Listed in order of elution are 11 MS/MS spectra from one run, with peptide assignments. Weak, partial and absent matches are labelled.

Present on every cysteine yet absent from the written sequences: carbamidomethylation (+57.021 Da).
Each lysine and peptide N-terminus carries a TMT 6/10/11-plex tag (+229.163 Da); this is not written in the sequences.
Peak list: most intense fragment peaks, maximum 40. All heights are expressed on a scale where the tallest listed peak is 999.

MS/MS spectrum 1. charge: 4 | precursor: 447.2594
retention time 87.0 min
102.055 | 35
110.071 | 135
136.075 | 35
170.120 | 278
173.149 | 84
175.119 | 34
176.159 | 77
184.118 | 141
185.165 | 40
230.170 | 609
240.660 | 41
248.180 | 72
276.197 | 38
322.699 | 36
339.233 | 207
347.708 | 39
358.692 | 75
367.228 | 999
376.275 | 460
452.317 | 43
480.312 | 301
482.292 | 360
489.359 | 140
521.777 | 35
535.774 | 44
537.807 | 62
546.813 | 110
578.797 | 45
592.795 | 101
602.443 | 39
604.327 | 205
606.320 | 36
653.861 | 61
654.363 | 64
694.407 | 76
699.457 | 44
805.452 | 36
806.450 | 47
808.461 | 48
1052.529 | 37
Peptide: HLVDEPQNLIK with a sodium ion in place of a proton (+21.982 Da); the site is not settled [90%]
Identified fragments: imm(H) (110.071), b1^2+ (184.118), intact tag (230.170), b2^2+ (240.660), a1 (339.233), b4^2+ (347.708), b1 (367.228), y1 (376.275), a2 (452.317), b2 (480.312), y2 (489.359), b7^2+ (535.774), y7-H2O^2+ (537.807), y7^2+ (546.813), b8^2+ (592.795), y3 (602.443), y8^2+ (604.327), y9^2+ (653.861), y9^2+ isotope (654.363), b4 (694.407), y4-NH3 (699.457), b7-H2O (1052.529)

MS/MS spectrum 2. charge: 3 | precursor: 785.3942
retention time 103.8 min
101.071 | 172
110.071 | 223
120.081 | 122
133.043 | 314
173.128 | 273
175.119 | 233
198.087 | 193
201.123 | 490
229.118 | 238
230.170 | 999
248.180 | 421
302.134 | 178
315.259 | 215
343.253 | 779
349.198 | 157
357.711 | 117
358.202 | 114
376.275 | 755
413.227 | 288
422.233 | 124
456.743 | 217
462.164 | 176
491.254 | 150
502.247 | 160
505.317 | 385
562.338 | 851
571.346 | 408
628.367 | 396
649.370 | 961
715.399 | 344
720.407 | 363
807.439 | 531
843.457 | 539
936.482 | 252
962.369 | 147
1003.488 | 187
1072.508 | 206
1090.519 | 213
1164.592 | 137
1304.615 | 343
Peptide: LPMGSQCSVDLESASGEK with an M+1 precursor [99%]
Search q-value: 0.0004
Identified fragments: imm(Q) (101.071), imm(C(cam)) (133.043), int(DL-CO) (201.123), int(DL) (229.118), intact tag (230.170), int(SVD) (302.134), a1 (315.259), b1 (343.253), y1 (376.275), int(CSVD) (462.164), y2 (505.317), y3 (562.338), b3 (571.346), b4 (628.367), y4 (649.370), b5 (715.399), y5 (720.407), y6 (807.439), b6 (843.457), y7 (936.482), b7 (1003.488), b8-H2O (1072.508), b8 (1090.519), y9 (1164.592), b10 (1304.615)

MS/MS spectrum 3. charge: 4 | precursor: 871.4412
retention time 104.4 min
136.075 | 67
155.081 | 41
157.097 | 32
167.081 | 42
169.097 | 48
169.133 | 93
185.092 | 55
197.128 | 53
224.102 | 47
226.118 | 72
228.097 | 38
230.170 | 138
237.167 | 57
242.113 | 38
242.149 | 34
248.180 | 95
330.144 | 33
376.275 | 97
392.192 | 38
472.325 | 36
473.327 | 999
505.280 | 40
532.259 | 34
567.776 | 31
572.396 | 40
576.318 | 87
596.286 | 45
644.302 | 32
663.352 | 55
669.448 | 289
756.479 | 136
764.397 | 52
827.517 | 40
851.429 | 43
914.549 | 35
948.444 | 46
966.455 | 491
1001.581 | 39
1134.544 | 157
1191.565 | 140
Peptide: TSSASTSDPAGPSYAAATLQ(+0.98)ASSAASSASPVPK [60%] or TSSASTSDPAGPSYAAATLQASSAASSASPVPK with an M+1 precursor [30%]
Identified fragments (best match): imm(Y) (136.075), int(GP) (155.081), int(PS-CO) (157.097), int(PS-H2O) (167.081), int(PA) (169.097), int(PV-CO) (169.133), int(PS) (185.092), int(PV) (197.128), int(GPS-H2O) (224.102), int(PAG) (226.118), intact tag (230.170), y2^2+ (237.167), int(GPS) (242.113), y1 (376.275), y2 (473.327), b3 (505.280), y3 (572.396), b4 (576.318), b5 (663.352), y4 (669.448), y5 (756.479), b6 (764.397), y6 (827.517), b7 (851.429), y7 (914.549), b8-H2O (948.444), b8 (966.455), y8 (1001.581), b10 (1134.544), b11 (1191.565)

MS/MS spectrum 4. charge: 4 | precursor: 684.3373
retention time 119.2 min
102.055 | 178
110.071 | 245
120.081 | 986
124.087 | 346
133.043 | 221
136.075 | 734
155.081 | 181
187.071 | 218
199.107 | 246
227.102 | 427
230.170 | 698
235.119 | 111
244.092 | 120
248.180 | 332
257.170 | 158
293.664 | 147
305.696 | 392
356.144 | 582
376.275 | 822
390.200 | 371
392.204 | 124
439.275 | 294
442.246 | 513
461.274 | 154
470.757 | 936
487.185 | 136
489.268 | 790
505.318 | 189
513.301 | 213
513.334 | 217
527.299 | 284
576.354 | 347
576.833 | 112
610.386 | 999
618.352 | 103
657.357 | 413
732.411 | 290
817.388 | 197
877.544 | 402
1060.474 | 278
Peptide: CVPACGEGFYPEEMPGLPHK with an M+1 precursor [90%]
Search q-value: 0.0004
Identified fragments: imm(E) (102.055), imm(H) (110.071), imm(F) (120.081), imm(C(cam)) (133.043), imm(Y) (136.075), int(PG) (155.081), int(GE) (187.071), int(PE-CO) (199.107), int(PE) (227.102), intact tag (230.170), int(PH) (235.119), int(GEG) (244.092), y2^2+ (257.170), y3^2+ (305.696), int(PEE) (356.144), y1 (376.275), b1 (390.200), y6^2+ (439.275), a2 (461.274), int(PEEM) (487.185), b2 (489.268), y2 (513.334), y3 (610.386), b4 (657.357), b5 (817.388), y6 (877.544), b8 (1060.474)

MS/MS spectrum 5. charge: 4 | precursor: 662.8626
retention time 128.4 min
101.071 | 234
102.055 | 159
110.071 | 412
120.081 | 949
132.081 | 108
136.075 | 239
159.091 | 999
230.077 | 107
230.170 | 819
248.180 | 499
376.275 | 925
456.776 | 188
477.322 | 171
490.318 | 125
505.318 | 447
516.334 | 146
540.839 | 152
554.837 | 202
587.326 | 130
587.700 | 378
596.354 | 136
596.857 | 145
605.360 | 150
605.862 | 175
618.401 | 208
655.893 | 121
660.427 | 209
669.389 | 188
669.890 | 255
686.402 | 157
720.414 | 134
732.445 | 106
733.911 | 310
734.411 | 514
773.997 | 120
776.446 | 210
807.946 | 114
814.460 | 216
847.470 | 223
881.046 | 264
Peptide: VREQLGPVTQEFWDNLEK with an M+2 precursor [99%]
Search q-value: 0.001
Identified fragments: imm(Q) (101.071), imm(E) (102.055), imm(F) (120.081), imm(W) (159.091), int(DN) (230.077), intact tag (230.170), y1 (376.275), b6^2+ (456.776), y2 (505.318), b8^2+ (554.837), b9-H2O^2+ (596.354), b9-H2O^2+ isotope (596.857), b9^2+ (605.360), b9^2+ isotope (605.862), y3 (618.401), b10^2+ (669.389), b10^2+ isotope (669.890), y4 (732.445), b11^2+ (733.911), b11^2+ isotope (734.411), y5 (847.470)

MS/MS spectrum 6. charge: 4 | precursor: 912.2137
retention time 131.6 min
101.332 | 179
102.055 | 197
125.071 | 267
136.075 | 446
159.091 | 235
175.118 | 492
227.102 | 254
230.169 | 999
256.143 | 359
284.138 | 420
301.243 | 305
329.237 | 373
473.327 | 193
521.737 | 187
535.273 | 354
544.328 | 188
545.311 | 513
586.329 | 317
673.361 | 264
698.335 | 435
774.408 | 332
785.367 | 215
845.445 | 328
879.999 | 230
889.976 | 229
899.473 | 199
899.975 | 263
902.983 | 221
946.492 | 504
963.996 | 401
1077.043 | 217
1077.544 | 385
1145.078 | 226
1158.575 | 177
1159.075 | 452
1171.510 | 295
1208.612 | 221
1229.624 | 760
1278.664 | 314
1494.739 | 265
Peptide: SSMYSQEEVLGKEPEYVPWTATSGPSGIR with an M+2 precursor [99%]
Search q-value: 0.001
Identified fragments: imm(E) (102.055), imm(Y) (136.075), imm(W) (159.091), y1 (175.118), int(EP) (227.102), intact tag (230.169), int(PW-CO) (256.143), int(PW) (284.138), b3 (535.273), int(GKE) (544.328), y6 (586.329), y7 (673.361), b4 (698.335), y8 (774.408), b5 (785.367), y9 (845.445), b12^2+ (899.473), b12^2+ isotope (899.975), y10 (946.492), b13^2+ (963.996), b15^2+ (1077.043), b15^2+ isotope (1077.544), b16^2+ (1158.575), b16^2+ isotope (1159.075), b8 (1171.510), y12 (1229.624)

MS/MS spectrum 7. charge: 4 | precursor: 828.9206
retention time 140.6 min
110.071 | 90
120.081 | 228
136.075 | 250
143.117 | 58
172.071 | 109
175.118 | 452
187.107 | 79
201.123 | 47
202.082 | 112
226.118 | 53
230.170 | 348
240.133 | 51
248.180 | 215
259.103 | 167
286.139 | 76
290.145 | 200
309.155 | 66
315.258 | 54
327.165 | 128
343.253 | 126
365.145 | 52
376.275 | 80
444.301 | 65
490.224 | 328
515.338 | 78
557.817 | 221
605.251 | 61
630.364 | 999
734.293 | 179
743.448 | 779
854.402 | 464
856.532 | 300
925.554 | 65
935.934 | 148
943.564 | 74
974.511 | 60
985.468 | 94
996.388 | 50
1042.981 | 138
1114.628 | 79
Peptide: ITADLLSNGIDVYPQKEFDEDAEDR with an M+1 precursor [99%]
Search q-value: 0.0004
Identified fragments: imm(F) (120.081), imm(Y) (136.075), int(NG) (172.071), y1 (175.118), int(LS) (201.123), int(SN) (202.082), int(PQ) (226.118), intact tag (230.170), int(SNG) (259.103), int(GID) (286.139), y2 (290.145), a1 (315.258), b1 (343.253), b2 (444.301), y4 (490.224), b3 (515.338), y5 (605.251), b4 (630.364), y6 (734.293), b5 (743.448), y12^2+ (854.402), b6 (856.532), b7-H2O (925.554), y13^2+ (935.934), b7 (943.564), int(PQKEFD) (974.511), y14^2+ (985.468), y8 (996.388), y15^2+ (1042.981), b9 (1114.628)

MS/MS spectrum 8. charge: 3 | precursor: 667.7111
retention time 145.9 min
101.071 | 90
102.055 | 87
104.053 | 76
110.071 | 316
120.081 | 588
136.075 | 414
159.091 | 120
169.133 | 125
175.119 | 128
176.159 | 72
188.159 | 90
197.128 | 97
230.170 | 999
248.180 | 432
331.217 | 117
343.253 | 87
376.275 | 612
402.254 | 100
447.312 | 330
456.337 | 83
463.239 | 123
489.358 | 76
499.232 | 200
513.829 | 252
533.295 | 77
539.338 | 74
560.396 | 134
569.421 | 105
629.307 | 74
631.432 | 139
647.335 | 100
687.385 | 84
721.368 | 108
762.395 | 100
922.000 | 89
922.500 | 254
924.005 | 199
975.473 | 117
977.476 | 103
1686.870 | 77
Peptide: no reliable match

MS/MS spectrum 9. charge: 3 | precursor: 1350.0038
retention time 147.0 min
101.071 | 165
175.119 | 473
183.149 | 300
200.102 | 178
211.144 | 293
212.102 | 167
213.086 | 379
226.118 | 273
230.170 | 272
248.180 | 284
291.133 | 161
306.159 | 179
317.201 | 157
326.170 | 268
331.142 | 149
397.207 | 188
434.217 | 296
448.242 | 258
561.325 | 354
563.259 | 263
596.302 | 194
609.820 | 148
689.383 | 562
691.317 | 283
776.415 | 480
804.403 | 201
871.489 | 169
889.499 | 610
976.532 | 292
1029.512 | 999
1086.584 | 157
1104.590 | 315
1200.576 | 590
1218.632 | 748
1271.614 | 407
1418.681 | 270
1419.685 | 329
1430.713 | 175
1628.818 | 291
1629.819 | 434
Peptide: SMLQSLSQNPDLAAQMMLNNPLFAGNPQLQEQMR with an M+3 precursor [90%]
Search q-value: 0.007
Identified fragments: imm(Q) (101.071), y1 (175.119), int(PL-CO) (183.149), int(AQ) (200.102), int(PL) (211.144), int(NP) (212.102), int(PD) (213.086), int(PQ) (226.118), intact tag (230.170), y2 (306.159), b1 (317.201), int(PDL) (326.170), int(AQM) (331.142), int(PDLA) (397.207), y3 (434.217), b2 (448.242), b3 (561.325), y4 (563.259), int(PQLQE) (596.302), b4 (689.383), y5 (691.317), b5 (776.415), y6 (804.403), b6-H2O (871.489), b6 (889.499), b7 (976.532), y8 (1029.512), b8-H2O (1086.584), b8 (1104.590), y10 (1200.576), b9 (1218.632), y11 (1271.614), y12 (1418.681), y12 isotope (1419.685), b11 (1430.713), y14 (1628.818), y14 isotope (1629.819)

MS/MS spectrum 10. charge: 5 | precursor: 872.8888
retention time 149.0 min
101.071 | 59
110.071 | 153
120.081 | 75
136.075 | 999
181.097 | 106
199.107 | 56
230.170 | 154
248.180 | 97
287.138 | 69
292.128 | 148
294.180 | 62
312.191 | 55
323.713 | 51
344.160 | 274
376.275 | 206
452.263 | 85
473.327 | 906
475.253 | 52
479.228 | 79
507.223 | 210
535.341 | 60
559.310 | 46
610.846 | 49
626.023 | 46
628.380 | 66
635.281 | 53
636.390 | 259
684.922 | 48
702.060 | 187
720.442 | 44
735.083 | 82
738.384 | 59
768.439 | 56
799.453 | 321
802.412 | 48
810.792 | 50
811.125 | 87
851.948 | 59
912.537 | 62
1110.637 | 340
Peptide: KGNTPLWLAANGGHLDVVQLLVQATADVDAADNRK with an M+2 precursor [70%] or KGNTPLWLAAN(+0.98)GGHLDVVQLLVQATADVDAADNRK with an M+1 precursor [15%]
Identified fragments (best match): imm(Q) (101.071), imm(H) (110.071), intact tag (230.170), int(TPL-H2O) (294.180), int(TPL) (312.191), y3^2+ (323.713), y1 (376.275), y6^2+ (452.263), b6^2+ (535.341), y8^2+ (559.310), b14^3+ (626.023), b7^2+ (628.380), b8^2+ (684.922), b16^3+ (702.060), b9^2+ (720.442), b17^3+ (735.083), y12^2+ (738.384), y13^2+ (802.412), b19^3+ (810.792), b19^3+ isotope (811.125), y14^2+ (851.948)

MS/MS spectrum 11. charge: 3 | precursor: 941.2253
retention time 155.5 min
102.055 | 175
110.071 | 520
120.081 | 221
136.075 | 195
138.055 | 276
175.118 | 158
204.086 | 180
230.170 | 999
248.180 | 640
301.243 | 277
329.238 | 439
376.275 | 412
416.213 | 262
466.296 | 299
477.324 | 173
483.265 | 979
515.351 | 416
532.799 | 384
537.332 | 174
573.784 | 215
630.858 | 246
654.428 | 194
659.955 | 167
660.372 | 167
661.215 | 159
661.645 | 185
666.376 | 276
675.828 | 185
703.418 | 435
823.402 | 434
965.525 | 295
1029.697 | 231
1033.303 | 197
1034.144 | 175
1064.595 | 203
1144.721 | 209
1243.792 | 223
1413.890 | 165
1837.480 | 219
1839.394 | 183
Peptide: VHAELADVLTEAVVDSILAIRK with an M+1 precursor [99%]
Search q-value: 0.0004
Identified fragments: imm(E) (102.055), imm(H) (110.071), intact tag (230.170), a1 (301.243), b1 (329.238), y1 (376.275), b2 (466.296), b7^2+ (483.265), y7^2+ (515.351), b8^2+ (532.799), b3 (537.332), b10-H2O^2+ (630.858), b4 (666.376), b7 (965.525), y7 (1029.697), b8 (1064.595), y8 (1144.721), y9 (1243.792), y11 (1413.890)

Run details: The material is from Mus musculus. Sample conditions: material: primary lung fibroblasts; tmt channels: control, hypoosmotic, hyperosmotic, low temperature, high temperature (duplicates) mixed in one run. The protease here was trypsin. Mass spectrometer Q Exactive, fragmentation HCD.